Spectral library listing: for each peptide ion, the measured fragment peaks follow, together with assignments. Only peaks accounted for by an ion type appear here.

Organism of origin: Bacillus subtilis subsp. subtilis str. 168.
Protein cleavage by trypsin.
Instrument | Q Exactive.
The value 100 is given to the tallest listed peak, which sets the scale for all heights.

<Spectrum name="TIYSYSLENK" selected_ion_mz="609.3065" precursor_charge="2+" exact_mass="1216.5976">
<x>129.10 136.08 187.15 215.14 261.16 372.19 590.32 753.38 840.41 1003.48</x>
<relInt>4 24 100 22 6 3 4 4 8 20</relInt>
<ion>"y1-H2O" "Y immonium" "a2" "b2" "y2" "y3-H2O" "y5" "y6" "y7" "y8"</ion>
</Spectrum>
Certainty: 99%

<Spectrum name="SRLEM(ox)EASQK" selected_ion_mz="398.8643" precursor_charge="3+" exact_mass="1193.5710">
<x>101.07 102.06 129.10 130.09 147.11 227.11 243.64 244.14 258.14 357.22 362.20 433.24 458.27 486.27 544.28 633.30 762.34</x>
<relInt>18 48 100 42 69 39 9 31 19 28 74 25 19 89 16 21 9</relInt>
<ion>"Q immonium" "E immonium" "y1-H2O" "y1-NH3" "y1" "b2-NH3" "b4(2+)" "b2" "y2-NH3" "b3" "y3" "y4" "a4" "b4" "y5-H2O" "b5" "b6"</ion>
</Spectrum>
Certainty: 99%

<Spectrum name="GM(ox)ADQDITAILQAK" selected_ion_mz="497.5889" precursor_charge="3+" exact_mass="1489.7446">
<x>101.07 129.10 130.09 141.07 147.11 200.14 201.12 205.06 212.10 218.15 286.18 313.19 328.20 329.18 346.21 355.23 359.12 391.13 399.26 426.27 430.16 459.29 519.19 570.21 572.38 634.21 643.41 744.46</x>
<relInt>15 41 14 12 19 8 16 45 37 46 28 49 20 31 33 13 10 20 8 21 34 96 7 9 90 42 83 100</relInt>
<ion>"Q immonium" "y1-H2O" "y1-NH3" "b2-CH4SO" "y1" "y2-H2O" "y2-NH3" "b2" "b3-CH4SO" "y2" "int ITA" "int LQA" "y3-H2O" "y3-NH3" "y3" "int ILQ" "int DQD" "b4" "int ITAI" "int AILQ" "int ADQD" "y4" "b5" "b6-CH4SO" "y5" "b6" "y6" "y7"</ion>
</Spectrum>
Certainty: 99%